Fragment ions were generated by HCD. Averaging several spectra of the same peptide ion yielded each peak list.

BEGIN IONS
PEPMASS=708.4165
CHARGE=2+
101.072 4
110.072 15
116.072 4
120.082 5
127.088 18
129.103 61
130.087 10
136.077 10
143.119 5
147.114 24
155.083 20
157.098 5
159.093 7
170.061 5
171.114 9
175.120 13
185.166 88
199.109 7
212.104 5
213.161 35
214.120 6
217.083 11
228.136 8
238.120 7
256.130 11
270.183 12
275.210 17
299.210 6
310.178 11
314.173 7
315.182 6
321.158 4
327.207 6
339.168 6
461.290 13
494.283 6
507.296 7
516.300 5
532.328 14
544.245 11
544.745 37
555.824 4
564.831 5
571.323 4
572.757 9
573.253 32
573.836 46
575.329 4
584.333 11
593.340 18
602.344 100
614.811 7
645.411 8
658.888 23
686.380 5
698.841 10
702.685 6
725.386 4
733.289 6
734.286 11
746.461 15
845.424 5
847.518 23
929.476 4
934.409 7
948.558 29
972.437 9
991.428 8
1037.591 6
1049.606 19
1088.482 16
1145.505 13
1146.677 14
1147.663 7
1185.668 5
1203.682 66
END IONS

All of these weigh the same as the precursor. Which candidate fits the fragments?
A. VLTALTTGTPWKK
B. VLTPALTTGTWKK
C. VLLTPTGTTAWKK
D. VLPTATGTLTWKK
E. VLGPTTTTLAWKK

Which one? E, VLGPTTTTLAWKK.

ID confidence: near certain
What each peak is: {"int. GP-CO": 127.088, "y1-H2O": 129.103, "y1-NH3": 130.087, "int. LG-CO": 143.119, "y1": 147.114, "int. GP": 155.083, "imm. W": 159.093, "int. LG": 171.114, "a2": 185.166, "int. PT": 199.109, "b2": 213.161, "int. GPT-H2O": 238.120, "int. GPT": 256.130, "b3": 270.183, "y2": 275.210, "int. WK": 315.182, "y3": 461.290, "y9-H2O++": 516.300, "y4": 532.328, "y10-H2O++": 564.831, "y10++": 573.836, "y11-H2O++": 593.340, "y11++": 602.344, "y5": 645.411, "y12++": 658.888, "y6": 746.461, "y7": 847.518, "y8": 948.558, "y9": 1049.606, "y11-H2O": 1185.668, "y11": 1203.682}